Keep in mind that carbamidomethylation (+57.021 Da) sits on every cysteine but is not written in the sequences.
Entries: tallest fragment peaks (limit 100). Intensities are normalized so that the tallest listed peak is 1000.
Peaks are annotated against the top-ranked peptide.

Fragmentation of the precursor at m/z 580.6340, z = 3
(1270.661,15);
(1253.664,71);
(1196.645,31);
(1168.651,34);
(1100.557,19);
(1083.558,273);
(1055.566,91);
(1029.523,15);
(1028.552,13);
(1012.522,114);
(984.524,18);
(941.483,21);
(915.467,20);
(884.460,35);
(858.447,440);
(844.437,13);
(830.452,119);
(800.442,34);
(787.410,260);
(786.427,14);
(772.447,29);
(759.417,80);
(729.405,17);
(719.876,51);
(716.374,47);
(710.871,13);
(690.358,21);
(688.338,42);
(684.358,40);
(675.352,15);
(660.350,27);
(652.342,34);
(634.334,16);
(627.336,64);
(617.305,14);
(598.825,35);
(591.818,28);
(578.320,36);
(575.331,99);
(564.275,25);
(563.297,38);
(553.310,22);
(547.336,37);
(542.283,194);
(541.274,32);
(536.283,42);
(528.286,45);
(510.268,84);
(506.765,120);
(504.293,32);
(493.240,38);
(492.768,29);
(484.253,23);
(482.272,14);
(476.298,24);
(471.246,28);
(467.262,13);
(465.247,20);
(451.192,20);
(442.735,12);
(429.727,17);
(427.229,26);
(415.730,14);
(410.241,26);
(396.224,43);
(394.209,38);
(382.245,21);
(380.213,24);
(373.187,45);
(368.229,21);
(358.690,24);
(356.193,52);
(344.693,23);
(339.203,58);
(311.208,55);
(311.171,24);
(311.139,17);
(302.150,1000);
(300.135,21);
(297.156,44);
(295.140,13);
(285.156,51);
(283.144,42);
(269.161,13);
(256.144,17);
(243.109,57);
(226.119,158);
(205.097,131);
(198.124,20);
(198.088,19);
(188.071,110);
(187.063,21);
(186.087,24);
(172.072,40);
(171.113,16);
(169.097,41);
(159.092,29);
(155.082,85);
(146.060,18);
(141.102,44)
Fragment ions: 205.097 y1 +W; 302.150 y2 +P; 373.187 y3 +A; 169.097 b2 +AP; 541.274 b5 +DTR; 688.338 b6 +F; 787.410 b7 +V; 394.209 b7 2+; 858.447 b8 +A; 429.727 b8 2+; 1012.522 b10 +PG; 506.765 b10 2+; 1083.558 b11 +A; 542.283 b11 2+; 1196.645 b12 +L; 598.825 b12 2+; 1253.664 b13 +G; 627.336 b13 2+; 684.358 b14 2+ +N; 719.876 b15 2+ +A; 675.352 b14-H2O 2+; 710.871 b15-H2O 2+; 141.102 a2; 660.350 a6; 759.417 a7; 830.452 a8; 984.524 a10; 1055.566 a11; 1168.651 a12; 155.082 internal-PG; 171.113 internal-VA; 172.072 internal-GN; 186.087 internal-NA; 226.119 internal-APG; 243.109 internal-GNA; 285.156 internal-LGN; 297.156 internal-APGA; 339.203 internal-PGAL; 356.193 internal-ALGN; 396.224 internal-PGALG; 504.293 internal-TRFV; 510.268 internal-PGALGN; 617.305 internal-PDTRF; 716.374 internal-PDTRFV; 159.092 immonium W
Suggested sequence: APDTRFVAPGALGNAPW - 99%
Chemical formula: C80H118N22O22
Precursor mass error: +0.6 ppm
Matched intensity: 74%
Protein: E3 ubiquitin-protein ligase RNF149 (Rnf149, Q3U2C5)
Location: 89-105
Measured neutral mass: 1738.880 Da

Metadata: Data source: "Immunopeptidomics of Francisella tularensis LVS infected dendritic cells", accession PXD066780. Undigested sample; no protease applied. Mass spectrometer: Q Exactive.